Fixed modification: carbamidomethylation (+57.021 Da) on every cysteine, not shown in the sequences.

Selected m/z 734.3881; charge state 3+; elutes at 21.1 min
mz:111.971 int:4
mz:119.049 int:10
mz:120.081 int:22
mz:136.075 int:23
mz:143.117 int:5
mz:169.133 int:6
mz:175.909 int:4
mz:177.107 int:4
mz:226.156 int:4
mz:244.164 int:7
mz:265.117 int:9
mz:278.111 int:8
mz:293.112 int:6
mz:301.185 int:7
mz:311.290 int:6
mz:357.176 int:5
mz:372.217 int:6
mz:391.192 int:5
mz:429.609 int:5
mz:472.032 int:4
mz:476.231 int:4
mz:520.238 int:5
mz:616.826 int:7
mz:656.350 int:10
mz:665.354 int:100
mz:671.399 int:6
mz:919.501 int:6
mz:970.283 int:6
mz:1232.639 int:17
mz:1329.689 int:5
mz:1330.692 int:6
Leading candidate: YNLEVGPVPPTDFTSLVAGPK
Posterior probability: 0.90
PTMs: none
Elemental formula: C102H157N23O31
Calculated monoisotopic mass: 2200.1416 Da
Precursor error: +0.4 ppm
Share of listed intensity explained: 76%
Bonds covered: 10 of 20
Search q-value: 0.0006
Source protein: Probable lanosterol 14-alpha demethylase (cyp51, Q1ZXH9)
Species: Dictyostelium discoideum
Neutral mass: 2200.142 Da
Annotated peaks: 665.354 y13++ | 136.075 Imm-Y | 120.081 Imm-F | 1232.639 y12 | 656.350 y13-H2O++ | 278.111 b2 | 616.826 y12++ | 301.185 y3 | 244.164 y2 | 1330.692 y13 13C | 372.217 y4 | 671.399 y7 | 919.501 y9 | 391.192 b3 | 1329.689 y13 | 520.238 b4 | 357.176 int. NLE

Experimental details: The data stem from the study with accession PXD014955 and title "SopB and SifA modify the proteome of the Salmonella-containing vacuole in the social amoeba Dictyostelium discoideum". The study covers Dictyostelium discoideum and Salmonella enterica subsp. enterica serovar Typhimurium str. 14028S. Conditions of this sample: fraction: gel slice 1. The protease here was trypsin. Acquired on Q Exactive with HCD.